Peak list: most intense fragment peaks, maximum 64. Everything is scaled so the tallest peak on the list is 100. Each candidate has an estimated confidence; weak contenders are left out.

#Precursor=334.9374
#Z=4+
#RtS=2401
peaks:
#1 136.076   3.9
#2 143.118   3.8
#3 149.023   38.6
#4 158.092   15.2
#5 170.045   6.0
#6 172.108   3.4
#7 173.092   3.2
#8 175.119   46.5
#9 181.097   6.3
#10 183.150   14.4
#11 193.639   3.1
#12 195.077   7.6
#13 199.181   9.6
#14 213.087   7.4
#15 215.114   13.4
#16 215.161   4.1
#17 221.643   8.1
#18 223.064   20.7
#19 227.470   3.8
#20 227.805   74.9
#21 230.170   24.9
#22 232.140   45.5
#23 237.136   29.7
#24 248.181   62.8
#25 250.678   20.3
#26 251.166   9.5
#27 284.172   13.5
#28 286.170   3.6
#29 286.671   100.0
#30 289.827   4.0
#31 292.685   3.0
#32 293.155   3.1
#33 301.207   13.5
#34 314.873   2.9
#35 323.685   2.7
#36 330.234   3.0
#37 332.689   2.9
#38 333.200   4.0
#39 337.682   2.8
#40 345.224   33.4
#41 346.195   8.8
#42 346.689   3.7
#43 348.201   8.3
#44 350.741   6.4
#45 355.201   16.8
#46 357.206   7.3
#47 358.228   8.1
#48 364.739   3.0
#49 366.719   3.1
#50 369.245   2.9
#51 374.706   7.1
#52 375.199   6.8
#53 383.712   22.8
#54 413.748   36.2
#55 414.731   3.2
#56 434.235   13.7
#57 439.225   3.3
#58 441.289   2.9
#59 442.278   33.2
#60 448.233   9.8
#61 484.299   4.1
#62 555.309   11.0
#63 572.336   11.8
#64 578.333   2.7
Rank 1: [TMT6plex]-RADHGEPIGR
How sure: 99%
Runners-up: none found
Modifications: a TMT 6/10/11-plex tag on the N-terminus
Calculated mass: 1335.7210 Da
Intensity explained: 50%
Taxon: Homo sapiens
Specificity: one end was not made by the enzyme
Order not shown by the fragments: A2-D3
Ions assigned:
| m/z | ion |
|---|---|
| 158.092 | y1-NH3 |
| 175.119 | y1 |
| 193.639 | b1(2+) |
| 215.114 | y2-NH3 |
| 221.643 | y4(2+) |
| 230.170 | whole tag |
| 232.140 | y2 |
| 237.136 | b4(3+) |
| 286.671 | b3(2+) |
| 345.224 | y3 |
| 346.195 | b4-H2O(2+) |
| 346.689 | b4-NH3(2+) |
| 355.201 | b4(2+) |
| 374.706 | b5-H2O(2+) |
| 375.199 | b5-NH3(2+) |
| 383.712 | b5(2+) |
| 439.225 | b6-H2O(2+) |
| 442.278 | y4 |
| 448.233 | b6(2+) |
| 555.309 | b3-NH3 |
| 572.336 | b3 |

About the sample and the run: Species: Homo sapiens. Sample details: material: lung tissue; clinical group: never-smoker lung adenocarcinoma without EGFR or ALK alteration; extract: tryptic peptides, high-pH reversed-phase fraction, global proteome; fraction: 12. Proteolytic enzyme: trypsin. Fragmentation: HCD; instrument: Q Exactive.